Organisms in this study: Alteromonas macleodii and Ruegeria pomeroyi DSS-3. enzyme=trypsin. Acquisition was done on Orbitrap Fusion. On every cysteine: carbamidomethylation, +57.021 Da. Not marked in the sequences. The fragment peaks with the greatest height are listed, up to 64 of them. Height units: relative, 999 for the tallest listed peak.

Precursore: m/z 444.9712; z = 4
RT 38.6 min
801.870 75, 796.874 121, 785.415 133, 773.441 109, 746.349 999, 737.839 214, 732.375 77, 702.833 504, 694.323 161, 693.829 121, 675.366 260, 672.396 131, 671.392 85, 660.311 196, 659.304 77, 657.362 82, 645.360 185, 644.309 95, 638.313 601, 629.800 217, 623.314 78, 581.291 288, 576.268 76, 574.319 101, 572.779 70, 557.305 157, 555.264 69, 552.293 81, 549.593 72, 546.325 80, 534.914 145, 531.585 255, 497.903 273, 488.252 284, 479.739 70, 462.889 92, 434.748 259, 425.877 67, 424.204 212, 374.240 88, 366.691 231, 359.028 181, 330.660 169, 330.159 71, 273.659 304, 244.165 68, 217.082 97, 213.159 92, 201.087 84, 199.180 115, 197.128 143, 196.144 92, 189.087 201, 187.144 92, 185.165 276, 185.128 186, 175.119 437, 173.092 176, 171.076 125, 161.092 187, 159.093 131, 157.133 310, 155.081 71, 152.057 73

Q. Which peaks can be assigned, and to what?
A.
- int. AT-H2O, 155.08
- a2, 157.13
- W immonium, 159.09
- int. TS-CO, 161.09
- int. TS-H2O, 171.08
- int. AT, 173.09
- y1, 175.12
- b2, 185.13
- int. TS, 189.09
- int. SE, 217.08
- y6^2, 366.69
- y7^2, 424.20
- y10^3, 425.88
- y8-NH3^2, 479.74
- y8^2, 488.25
- y12^3, 497.90
- y13^3, 531.59
- y14^3, 555.26
- y9-NH3^2, 572.78
- y5, 576.27
- y9^2, 581.29
- y10-NH3^2, 629.80
- y10^2, 638.31
- y11-H2O^2, 693.83
- y11-NH3^2, 694.32
- y11^2, 702.83
- y6, 732.38
- y12-NH3^2, 737.84
- y12^2, 746.35
- y13^2, 796.87

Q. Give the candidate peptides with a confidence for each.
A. IATSENWKDRNTGER
Match confidence: near certain

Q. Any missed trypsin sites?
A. Cleavage was missed after K8 and R10, for a total of 2.

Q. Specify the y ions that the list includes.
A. y1, y5, y6, y7, y8, y9, y10, y11, y12, y13 and y14.